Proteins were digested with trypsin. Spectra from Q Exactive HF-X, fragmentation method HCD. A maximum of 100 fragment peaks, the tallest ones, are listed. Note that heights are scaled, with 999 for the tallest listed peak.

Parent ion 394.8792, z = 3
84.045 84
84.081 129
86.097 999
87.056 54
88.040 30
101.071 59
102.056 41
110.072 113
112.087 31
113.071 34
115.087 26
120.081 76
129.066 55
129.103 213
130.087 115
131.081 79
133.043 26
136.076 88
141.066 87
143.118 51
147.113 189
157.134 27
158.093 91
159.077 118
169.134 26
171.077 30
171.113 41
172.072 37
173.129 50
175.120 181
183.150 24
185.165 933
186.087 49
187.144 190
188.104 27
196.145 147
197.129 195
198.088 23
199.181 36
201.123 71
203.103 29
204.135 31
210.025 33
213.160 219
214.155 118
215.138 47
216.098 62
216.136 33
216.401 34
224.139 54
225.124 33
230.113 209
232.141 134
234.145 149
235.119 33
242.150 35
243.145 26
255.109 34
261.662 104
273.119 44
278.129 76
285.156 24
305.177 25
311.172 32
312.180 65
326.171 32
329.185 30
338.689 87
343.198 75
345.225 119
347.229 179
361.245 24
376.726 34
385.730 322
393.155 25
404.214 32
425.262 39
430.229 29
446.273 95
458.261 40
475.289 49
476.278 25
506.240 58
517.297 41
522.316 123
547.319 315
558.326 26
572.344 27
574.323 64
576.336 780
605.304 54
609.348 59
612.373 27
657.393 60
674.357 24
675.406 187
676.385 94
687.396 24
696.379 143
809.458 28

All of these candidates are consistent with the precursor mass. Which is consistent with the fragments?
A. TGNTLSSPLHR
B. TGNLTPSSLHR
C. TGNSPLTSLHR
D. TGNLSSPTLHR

Which one? A, TGNTLSSPLHR. The counts of b and y ions that match are 11 for A, 6 for B, 5 for C and 5 for D.

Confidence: 0.99
Peak assignments: 86.097 immonium L/I, 87.056 immonium N, 110.072 immonium H, 112.087 immonium R-NH3, 131.081 a2, 141.066 b2-H2O, 158.093 y1-NH3, 159.077 b2, 175.120 y1, 255.109 b3-H2O, 261.662 y4++, 273.119 b3, 305.177 y5++, 311.172 internal NTL-H2O, 312.180 y2, 329.185 internal NTL, 425.262 y3, 522.316 y4, 609.348 y5, 696.379 y6, 809.458 y7